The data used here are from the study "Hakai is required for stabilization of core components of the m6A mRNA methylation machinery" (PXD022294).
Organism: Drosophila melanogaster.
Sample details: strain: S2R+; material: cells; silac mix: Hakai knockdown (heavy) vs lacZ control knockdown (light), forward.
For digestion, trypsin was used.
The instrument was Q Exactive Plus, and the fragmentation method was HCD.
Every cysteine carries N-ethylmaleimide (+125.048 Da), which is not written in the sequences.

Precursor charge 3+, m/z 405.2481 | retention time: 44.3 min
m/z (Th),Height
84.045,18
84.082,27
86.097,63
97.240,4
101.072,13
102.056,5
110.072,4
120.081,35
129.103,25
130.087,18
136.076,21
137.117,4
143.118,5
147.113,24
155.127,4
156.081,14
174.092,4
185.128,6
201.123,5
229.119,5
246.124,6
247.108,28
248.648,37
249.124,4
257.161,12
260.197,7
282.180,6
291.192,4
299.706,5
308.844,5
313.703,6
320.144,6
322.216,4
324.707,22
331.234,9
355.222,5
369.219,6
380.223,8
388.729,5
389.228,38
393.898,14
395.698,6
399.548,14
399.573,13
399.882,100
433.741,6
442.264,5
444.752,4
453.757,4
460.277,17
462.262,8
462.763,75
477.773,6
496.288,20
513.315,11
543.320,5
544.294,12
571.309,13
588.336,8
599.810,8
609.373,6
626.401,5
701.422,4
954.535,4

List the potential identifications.
KRLDIQEALK
Conf.: high, 99%

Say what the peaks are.
immonium E-H2O = 84.05; immonium K-NH3 = 84.08; immonium L/I = 86.10; immonium Q = 101.07; immonium E = 102.06; y1-H2O = 129.10; y1-NH3 = 130.09; y1 = 147.11; b4-NH3 2+ = 248.65; b4 2+ = 257.16; y2 = 260.20; b5 2+ = 313.70; y3 = 331.23; b6-NH3 2+ = 369.22; prec-NH3 3+ = 399.57; b7-NH3 2+ = 433.74; y4-H2O = 442.26; y4 = 460.28; b8 2+ = 477.77; b4-NH3 = 496.29; b4 = 513.32; y9 2+ = 543.32; y5-NH3 = 571.31; y5 = 588.34; b5-NH3 = 609.37; b5 = 626.40; y6 = 701.42; b8 = 954.54

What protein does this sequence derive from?
Brahma-associated protein of 60 kDa (Bap60, Q9VYG2), residues 166 to 175.